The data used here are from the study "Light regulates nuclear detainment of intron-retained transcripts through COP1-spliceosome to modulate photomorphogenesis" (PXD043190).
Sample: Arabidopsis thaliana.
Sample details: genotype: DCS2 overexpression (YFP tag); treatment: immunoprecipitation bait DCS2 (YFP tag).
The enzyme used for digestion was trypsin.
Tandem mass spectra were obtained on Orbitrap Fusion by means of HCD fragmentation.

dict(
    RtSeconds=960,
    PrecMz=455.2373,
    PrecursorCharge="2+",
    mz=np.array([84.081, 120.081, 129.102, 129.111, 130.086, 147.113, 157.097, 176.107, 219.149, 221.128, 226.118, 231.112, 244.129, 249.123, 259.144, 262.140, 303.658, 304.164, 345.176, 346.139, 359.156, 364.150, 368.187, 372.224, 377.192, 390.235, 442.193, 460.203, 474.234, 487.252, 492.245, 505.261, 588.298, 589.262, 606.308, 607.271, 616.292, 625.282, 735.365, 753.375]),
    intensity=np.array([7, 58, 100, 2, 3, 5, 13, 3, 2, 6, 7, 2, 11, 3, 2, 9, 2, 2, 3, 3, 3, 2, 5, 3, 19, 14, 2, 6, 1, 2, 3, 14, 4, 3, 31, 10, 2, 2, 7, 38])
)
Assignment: GVFTDKDK (0.99)
Elemental formula: C40H64N10O14; Error: -0.3 ppm; Explained intensity: 91%; Observed mass: 908.460 Da; Stretches of unproven order: G1-V2
Explained peaks: y(1) 147.113; y(2) 262.140; y(3) 390.235; y(4) 505.261; y(5) 606.308; y(5)++ 303.658; y(6) 753.375; y(6)++ 377.192; b(2) 157.097; b(3) 304.164; y(1)-NH3 130.086; y(2)-H2O 244.129; y(3)-H2O 372.224; y(4)-H2O 487.252; y(5)-H2O 588.298; y(6)-H2O 735.365; y(6)-H2O++ 368.187; a(2) 129.102; FT-CO internal 221.128; FT-H2O internal 231.112; FT internal 249.123; TDK internal 345.176; FTD-H2O internal 346.139; DKD internal 359.156; FTD internal 364.150; TDKD internal 460.203; FTDK internal 492.245; imm K-NH3 84.081; imm F 120.081